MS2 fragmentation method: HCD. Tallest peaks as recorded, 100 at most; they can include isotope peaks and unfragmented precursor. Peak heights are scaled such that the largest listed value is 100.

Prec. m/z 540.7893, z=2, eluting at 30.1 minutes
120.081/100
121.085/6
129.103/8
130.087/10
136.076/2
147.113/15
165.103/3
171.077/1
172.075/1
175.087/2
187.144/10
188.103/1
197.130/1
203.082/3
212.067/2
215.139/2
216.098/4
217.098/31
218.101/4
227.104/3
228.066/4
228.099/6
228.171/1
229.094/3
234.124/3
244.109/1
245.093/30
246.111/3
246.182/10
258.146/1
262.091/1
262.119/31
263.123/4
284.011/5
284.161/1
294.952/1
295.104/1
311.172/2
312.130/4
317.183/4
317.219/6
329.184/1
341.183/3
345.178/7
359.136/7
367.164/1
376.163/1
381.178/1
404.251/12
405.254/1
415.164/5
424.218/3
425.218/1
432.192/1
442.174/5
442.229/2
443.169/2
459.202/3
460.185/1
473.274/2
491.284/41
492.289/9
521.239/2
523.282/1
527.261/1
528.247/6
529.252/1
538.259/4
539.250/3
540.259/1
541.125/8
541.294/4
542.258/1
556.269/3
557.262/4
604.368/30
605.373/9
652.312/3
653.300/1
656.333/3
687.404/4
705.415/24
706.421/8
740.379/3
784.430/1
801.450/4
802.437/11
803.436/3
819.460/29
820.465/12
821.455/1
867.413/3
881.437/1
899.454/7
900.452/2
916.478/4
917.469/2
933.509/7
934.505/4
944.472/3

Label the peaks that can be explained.
immonium F	120.081
immonium F isotope	121.085
y1-H2O	129.103
y1-NH3	130.087
y1	147.113
TI-CO internal	187.144
NT-CO internal	188.103
TI-H2O internal	197.130
TI internal	215.139
NT internal	216.098
SSA-H2O internal	228.099
y2-H2O	228.171
NN internal	229.094
a2	234.124
b2-H2O	244.109
b2-NH3	245.093
SSA internal	246.111
y2	246.182
SAV internal	258.146
b2	262.119
b2 isotope	263.123
NTI-H2O internal	311.172
y3	317.219
NTI internal	329.184
SSAV internal	345.178
b3-NH3	359.136
b3	376.163
y4	404.251
y4 isotope	405.254
b4-H2O	459.202
b4-NH3	460.185
y5-H2O	473.274
y5	491.284
y5 isotope	492.289
y6	604.368
y6 isotope	605.373
y7-H2O	687.404
y7	705.415
y7 isotope	706.421
y8-H2O	801.450
y8-NH3	802.437
y8-NH3 isotope	803.436
y8	819.460
y8 isotope	820.465
y9-NH3	916.478
y9	933.509
y9 isotope	934.505

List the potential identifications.
FNNTISSAVK
Estimated probability: 0.99

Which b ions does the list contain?
b2 and b3.

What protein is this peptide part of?
RWD domain-containing protein 4 (RWDD4, Q6NW29), residues 68 to 77.

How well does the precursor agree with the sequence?
With a calculated m/z of 540.7878, the error comes to +2.7 ppm.

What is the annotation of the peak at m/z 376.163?
What appears at m/z 376.163 is b3, namely the first 3 residues (FNN), charge 1+.